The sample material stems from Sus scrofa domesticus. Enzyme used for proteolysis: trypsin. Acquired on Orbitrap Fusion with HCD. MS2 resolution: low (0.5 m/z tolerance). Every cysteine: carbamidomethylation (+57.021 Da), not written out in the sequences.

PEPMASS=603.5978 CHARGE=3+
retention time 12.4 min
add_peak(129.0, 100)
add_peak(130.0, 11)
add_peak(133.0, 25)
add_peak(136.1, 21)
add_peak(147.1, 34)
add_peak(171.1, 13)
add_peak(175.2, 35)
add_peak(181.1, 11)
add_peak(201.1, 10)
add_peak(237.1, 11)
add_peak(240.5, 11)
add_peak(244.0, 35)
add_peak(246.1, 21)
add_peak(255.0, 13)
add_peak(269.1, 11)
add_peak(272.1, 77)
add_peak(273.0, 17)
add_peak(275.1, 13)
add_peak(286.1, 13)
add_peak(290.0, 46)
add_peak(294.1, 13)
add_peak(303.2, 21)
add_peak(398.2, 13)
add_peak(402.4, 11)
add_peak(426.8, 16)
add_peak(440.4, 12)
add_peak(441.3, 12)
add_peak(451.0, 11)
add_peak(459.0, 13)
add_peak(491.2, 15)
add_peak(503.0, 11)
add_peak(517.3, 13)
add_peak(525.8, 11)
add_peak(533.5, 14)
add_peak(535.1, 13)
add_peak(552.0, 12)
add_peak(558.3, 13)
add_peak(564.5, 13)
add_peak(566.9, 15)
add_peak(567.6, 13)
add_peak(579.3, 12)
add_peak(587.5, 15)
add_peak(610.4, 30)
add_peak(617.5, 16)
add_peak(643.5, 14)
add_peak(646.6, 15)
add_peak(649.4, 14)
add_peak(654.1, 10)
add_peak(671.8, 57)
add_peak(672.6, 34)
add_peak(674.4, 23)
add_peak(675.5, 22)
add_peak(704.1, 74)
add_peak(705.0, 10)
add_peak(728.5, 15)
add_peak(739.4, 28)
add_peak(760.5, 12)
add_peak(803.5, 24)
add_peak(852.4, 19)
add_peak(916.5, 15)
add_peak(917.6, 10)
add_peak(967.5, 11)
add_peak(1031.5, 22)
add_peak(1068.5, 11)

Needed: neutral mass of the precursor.
Multiplying (m/z − 1.00728) by 3 gives a neutral mass of 1807.772 Da.

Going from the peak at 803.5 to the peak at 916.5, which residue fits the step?
Difference 113.0, in line with leucine or isoleucine (L/I) (residue mass 113.1).

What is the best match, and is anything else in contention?
* ECIGGCTDLESM[Oxidation]HKR, 99%

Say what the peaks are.
y_1 (175.2); b_2-18 (272.1); b_2 (290.0); y_2 (303.2); y_6^2 (402.4); y_3 (440.4); y_7^2 (459.0); b_5 (517.3); y_9^2 (566.9); y_4 (587.5); y_5 (674.4); y_12^2 (704.1); y_13^2 (760.5); y_6 (803.5); y_7 (916.5); y_7 iso1 (917.6); y_8 (1031.5)

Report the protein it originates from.
Glutaredoxin-1 (GLRX, P12309), residues 78 to 92; number of other genes with the same peptide: 1.

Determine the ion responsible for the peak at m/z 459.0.
That peak, m/z 459.0, is y_7^2: the last 7 residues (LESMHKR), charge 2+.

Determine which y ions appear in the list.
y1, y2, y3, y4, y5, y6, y7, y8, y9, y12 and y13.

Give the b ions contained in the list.
b2 and b5.